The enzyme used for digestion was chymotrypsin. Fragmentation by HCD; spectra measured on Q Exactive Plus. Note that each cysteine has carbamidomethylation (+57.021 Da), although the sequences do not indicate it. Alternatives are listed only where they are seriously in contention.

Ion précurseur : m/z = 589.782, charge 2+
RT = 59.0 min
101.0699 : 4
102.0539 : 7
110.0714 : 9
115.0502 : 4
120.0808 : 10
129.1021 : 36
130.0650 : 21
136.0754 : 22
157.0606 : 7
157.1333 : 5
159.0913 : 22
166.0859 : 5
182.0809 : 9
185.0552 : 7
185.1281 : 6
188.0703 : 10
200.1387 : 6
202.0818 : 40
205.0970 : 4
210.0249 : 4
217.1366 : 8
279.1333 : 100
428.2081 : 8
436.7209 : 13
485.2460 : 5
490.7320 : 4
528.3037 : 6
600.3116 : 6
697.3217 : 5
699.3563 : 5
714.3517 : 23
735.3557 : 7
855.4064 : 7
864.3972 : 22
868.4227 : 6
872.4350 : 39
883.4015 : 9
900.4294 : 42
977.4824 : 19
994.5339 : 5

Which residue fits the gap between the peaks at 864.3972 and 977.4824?
Spacing 113.0852 -> leucine or isoleucine (L/I), residue mass 113.0841.

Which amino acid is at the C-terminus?
Y = tyrosine.

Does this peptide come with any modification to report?
No reportable modification.

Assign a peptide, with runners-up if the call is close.
SNIERNWPY [firm]

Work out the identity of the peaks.
182.0809  y(1)
279.1333  y(2)
735.3557  y(5)
864.3972  y(6)
977.4824  y(7)
202.0818  b(2)
600.3116  b(5)
714.3517  b(6)
900.4294  b(7)
185.0552  b(2)-NH3
697.3217  b(6)-NH3
883.4015  b(7)-NH3
490.7320  b(8)-NH3++
872.4350  a(7)
102.0539  immonium E
136.0754  immonium Y
159.0913  immonium W

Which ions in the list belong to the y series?
y1, y2, y5, y6 and y7.

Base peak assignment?
Ion y(2) is the peak at m/z 279.1333: the last 2 residues (PY), charge 1+.